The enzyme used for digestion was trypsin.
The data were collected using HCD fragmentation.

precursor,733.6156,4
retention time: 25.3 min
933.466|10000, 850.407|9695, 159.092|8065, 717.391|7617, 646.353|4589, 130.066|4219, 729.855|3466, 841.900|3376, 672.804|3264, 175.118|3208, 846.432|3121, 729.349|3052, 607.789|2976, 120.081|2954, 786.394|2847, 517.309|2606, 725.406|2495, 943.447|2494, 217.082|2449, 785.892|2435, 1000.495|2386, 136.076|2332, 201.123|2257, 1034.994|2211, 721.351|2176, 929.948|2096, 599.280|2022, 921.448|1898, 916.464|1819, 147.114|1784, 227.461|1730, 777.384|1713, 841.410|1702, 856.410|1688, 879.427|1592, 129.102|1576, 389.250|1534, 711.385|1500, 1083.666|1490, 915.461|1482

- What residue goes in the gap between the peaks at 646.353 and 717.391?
  The interval measures 71.038 and matches alanine (A), residue mass 71.037.

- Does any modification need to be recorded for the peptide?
  The answer is no.

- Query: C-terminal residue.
  Arginine [R].

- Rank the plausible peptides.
  QAEEFRDTVHMLLEWLSEAEQTLR (99%)

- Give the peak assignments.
  120.081 F immonium | 159.092 W immonium | 175.118 y1 | 201.123 internal TV | 217.082 internal DT | 389.250 y3 | 517.309 y4 | 646.353 y5 | 672.804 b11++ | 717.391 y6 | 729.349 b12++ | 729.855 b12++ isotope | 777.384 b13-NH3++ | 785.892 b13++ | 786.394 b13++ isotope | 841.410 b14-H2O++ | 841.900 b14-NH3++ | 846.432 y7 | 850.407 b14++ | 915.461 y8-H2O | 933.466 y8 | 943.447 b15++ | 1034.994 b17-NH3++

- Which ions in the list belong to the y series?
  y1, y3, y4, y5, y6, y7 and y8.

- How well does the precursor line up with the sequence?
  Taking 733.6131 as the calculated m/z, the error equals +3.4 ppm.

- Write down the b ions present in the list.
  b11, b12, b13, b14 and b15.